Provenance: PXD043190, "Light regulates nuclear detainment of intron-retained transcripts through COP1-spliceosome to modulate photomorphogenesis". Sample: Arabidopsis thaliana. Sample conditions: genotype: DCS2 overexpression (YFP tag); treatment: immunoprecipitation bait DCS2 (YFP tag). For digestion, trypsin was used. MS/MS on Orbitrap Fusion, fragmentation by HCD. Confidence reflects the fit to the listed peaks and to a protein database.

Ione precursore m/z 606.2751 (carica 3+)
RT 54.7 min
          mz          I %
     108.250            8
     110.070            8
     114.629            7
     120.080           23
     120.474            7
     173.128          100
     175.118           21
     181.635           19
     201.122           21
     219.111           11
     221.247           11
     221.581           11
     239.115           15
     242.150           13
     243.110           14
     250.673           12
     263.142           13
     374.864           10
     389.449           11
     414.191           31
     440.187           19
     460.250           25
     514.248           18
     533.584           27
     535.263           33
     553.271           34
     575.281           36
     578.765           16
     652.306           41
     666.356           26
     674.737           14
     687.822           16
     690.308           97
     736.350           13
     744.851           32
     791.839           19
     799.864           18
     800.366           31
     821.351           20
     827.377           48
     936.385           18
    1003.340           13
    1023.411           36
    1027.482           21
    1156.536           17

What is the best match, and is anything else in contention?
THNSILQSDMDDAVDR
Confidence in the match: almost certain

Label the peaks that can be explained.
ion	m/z
y1	175.118
y4	460.250
y5	575.281
y6	690.308
y7	821.351
y8	936.385
y9	1023.411
b2	239.115
b4	440.187
b5	553.271
b6	666.356
b5-H2O	535.263
immonium H	110.070

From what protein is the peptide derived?
Probable inactive ATP-dependent zinc metalloprotease FTSHI 1, chloroplastic (FTSHI1, O22993), residues 662 to 677; the same sequence is also encoded elsewhere (other genes: 3).

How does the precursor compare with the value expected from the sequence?
m/z calculated: 606.2759. Resulting error: -1.2 ppm.

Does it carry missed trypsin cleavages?
No, none.

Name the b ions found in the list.
b2, b4, b5 and b6.